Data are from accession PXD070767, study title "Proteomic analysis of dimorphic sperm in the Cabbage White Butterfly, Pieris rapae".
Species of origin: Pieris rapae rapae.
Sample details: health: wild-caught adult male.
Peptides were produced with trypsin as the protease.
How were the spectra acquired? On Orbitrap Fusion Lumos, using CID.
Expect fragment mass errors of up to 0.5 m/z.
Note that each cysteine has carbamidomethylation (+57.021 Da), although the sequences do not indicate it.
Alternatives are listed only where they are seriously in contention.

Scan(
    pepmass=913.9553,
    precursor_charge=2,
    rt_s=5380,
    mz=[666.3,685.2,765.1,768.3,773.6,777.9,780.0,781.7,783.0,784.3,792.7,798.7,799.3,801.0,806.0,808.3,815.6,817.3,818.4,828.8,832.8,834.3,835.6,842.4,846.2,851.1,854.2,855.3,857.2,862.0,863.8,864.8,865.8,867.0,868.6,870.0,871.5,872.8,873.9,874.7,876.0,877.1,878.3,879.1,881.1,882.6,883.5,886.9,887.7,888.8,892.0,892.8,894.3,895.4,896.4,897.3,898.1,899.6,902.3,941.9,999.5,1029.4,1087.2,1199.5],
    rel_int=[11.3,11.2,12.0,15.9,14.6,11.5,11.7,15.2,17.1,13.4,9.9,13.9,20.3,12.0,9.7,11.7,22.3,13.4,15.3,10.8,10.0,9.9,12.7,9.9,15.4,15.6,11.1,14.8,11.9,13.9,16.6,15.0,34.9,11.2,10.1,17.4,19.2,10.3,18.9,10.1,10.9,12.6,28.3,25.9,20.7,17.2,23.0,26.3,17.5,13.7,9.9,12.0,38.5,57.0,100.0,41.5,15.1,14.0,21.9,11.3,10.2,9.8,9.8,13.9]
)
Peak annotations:
y6	818.4
y10	1199.5
b7	685.2
b8 +N	799.3
b9-NH3	895.4
Possible identities:
1. NIADLTGNIPWDNDLR 90%
Molecular formula: C79H123N23O27 | Monoisotopic mass: 1825.8959 Da | Precursor mass error: +0.1 ppm | Explained intensity: 10% | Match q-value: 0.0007 | Protein match: Uncharacterized protein (A0A220K8I5) | Position in protein: 424-439 | Measured neutral mass: 1825.896 Da | Residues the ladder does not order: N1-T6, I9-P10, W11-R16